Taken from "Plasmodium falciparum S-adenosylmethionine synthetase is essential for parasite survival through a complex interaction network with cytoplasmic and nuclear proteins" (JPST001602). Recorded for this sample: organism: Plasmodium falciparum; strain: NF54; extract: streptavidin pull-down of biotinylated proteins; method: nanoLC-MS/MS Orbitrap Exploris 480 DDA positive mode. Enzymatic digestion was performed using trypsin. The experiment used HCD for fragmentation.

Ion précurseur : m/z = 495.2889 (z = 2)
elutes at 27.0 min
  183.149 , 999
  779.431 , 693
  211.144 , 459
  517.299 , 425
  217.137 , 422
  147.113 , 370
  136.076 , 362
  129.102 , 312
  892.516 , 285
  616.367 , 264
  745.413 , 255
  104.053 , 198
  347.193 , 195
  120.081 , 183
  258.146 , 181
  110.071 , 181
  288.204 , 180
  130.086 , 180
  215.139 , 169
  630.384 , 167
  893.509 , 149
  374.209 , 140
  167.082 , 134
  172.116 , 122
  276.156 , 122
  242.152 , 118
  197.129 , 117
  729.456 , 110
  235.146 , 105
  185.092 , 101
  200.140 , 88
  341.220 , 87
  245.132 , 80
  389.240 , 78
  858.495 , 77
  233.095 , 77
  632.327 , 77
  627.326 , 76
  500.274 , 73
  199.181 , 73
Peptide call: PLYVGLAEK, secure
Chemical formula: C47H76N10O13
Calculated mass: 988.5593 Da
Error: +4.0 ppm
Explained intensity: 62%
Bonds covered: 7 of 8
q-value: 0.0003
Order taken from the database: G5-L6
Fragment matches: 183.149 [a2] | 779.431 [y7] | 211.144 [b2] | 517.299 [y5] | 147.113 [y1] | 136.076 [imm. Y] | 129.102 [y1-H2O] | 892.516 [y8] | 616.367 [y6] | 347.193 [y3] | 258.146 [y2-H2O] | 130.086 [y1-NH3] | 374.209 [b3] | 276.156 [y2] | 242.152 [internal-GLA] | 341.220 [internal-VGLA] | 500.274 [y5-NH3]